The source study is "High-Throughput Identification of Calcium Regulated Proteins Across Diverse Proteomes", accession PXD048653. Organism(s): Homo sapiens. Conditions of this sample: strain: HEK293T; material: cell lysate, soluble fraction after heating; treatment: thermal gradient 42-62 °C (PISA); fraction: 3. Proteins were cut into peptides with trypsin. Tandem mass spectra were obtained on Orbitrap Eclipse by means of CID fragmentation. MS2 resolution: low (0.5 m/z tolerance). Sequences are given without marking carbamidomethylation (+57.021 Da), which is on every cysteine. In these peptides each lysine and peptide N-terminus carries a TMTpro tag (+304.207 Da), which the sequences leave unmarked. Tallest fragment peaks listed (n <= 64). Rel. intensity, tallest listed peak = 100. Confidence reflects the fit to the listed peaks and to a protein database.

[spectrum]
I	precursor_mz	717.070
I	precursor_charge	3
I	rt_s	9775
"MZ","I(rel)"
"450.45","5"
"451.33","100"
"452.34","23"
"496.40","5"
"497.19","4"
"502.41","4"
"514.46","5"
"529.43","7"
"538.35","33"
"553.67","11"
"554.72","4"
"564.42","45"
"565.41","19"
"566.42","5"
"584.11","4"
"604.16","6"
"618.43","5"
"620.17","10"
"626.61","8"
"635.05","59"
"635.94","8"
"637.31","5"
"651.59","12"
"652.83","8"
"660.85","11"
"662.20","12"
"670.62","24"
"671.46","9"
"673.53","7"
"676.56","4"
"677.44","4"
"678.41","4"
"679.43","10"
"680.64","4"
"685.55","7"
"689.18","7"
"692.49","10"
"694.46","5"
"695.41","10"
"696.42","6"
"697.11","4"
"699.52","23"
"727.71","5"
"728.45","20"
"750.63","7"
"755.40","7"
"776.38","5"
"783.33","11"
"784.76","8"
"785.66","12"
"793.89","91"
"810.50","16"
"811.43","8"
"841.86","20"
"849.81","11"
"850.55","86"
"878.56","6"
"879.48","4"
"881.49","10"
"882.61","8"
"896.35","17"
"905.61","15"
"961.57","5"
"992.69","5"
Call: W(kyn)AIAQLNYADMLK
Confidence in the match: 0.85
Other contenders: something else - 0.15
Modified residues: oxidation to kynurenine on W1; Theoretical neutral mass: 2148.1898 Da; Share of listed intensity explained: 51%; Species: Homo sapiens; Measured neutral mass: 2148.188 Da; Order not shown by the fragments: W1-I3, A4-Q5, L6-N7
Fragment annotation: 451.33 = y1, 793.89 = b11^2, 635.05 = b8^2, 564.42 = y2, 538.35 = a2, 670.62 = b9^2, 452.34 = y1 isotope, 565.41 = y2 isotope, 810.50 = y4, 849.81 = b12^2, 553.67 = b7^2, 695.41 = y3, 679.43 = b3, 881.49 = y5, 811.43 = y4 isotope, 696.42 = y3 isotope, 878.56 = b5